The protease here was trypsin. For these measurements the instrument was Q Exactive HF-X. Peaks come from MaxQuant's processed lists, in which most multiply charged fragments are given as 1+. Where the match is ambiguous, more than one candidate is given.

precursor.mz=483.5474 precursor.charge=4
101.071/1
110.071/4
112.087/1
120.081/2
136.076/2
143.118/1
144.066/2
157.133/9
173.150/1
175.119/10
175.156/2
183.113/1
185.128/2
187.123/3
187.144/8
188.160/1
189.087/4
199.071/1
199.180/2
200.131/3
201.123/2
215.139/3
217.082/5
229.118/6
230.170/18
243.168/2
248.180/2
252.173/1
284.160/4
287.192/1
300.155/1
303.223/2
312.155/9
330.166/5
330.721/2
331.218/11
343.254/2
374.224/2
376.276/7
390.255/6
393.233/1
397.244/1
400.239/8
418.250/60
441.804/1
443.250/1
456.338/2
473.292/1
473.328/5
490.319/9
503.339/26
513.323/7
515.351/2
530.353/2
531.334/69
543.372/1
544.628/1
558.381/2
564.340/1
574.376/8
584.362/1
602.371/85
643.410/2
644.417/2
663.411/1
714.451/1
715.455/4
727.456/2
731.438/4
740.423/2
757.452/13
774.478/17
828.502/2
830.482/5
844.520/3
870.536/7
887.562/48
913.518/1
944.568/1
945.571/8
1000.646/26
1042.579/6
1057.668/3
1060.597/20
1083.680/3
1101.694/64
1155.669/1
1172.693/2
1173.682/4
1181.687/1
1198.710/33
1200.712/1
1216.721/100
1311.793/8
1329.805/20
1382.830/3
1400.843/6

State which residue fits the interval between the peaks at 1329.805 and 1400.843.
Spacing 71.038 -> alanine (A), residue mass 71.037.

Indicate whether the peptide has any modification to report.
Yes, the peptide carries a TMT 6/10/11-plex tag on the N-terminus and a TMT 6/10/11-plex tag on K12.

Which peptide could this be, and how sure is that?
- [+229.1629]-TSIAIDTIINQK[+229.1629]R | 0.99

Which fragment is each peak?
y8 (1216.721), b4 (602.371), b3 (531.334), y7 (1101.694), b2 (418.250), y5 (887.562), y8-H2O (1198.710), y6 (1000.646), a3 (503.339), y9 (1329.805), whole tag (230.170), y4 (774.478), b1 (331.218), y1 (175.119), int. IA-CO (157.133), int. IDT-H2O (312.155), int. TI-CO (187.144), y9-H2O (1311.793), b2-H2O (400.239), a4 (574.376), y5-NH3 (870.536), b3-H2O (513.323), a2 (390.255), int. ID (229.118), y10 (1400.843), b6 (830.482), int. IDT (330.166), int. DT (217.082), b5 (715.455), int. DT-CO (189.087), y7-H2O (1083.680), int. TI (215.139), y10-H2O (1382.830), int. SI (201.123), int. IA (185.128), y2-NH3 (515.351), y3++ (330.721), a1 (303.223), y3-NH3 (643.410), b7-H2O (913.518), immonium Q (101.071), int. SI-H2O (183.113), immonium R-NH3 (112.087), int. DT-H2O (199.071), b4-H2O (584.362), int. AID (300.155), int. IDTI (443.250)

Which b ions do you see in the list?
b1, b2, b3, b4, b5 and b6.

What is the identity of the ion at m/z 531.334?
m/z 531.334 is b3: the first 3 residues (TSI), charge 1+.

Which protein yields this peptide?
ATP synthase F(1) complex subunit alpha, mitochondrial (ATP5F1A, P25705), residues 219 to 231.

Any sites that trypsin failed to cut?
1 (after K12).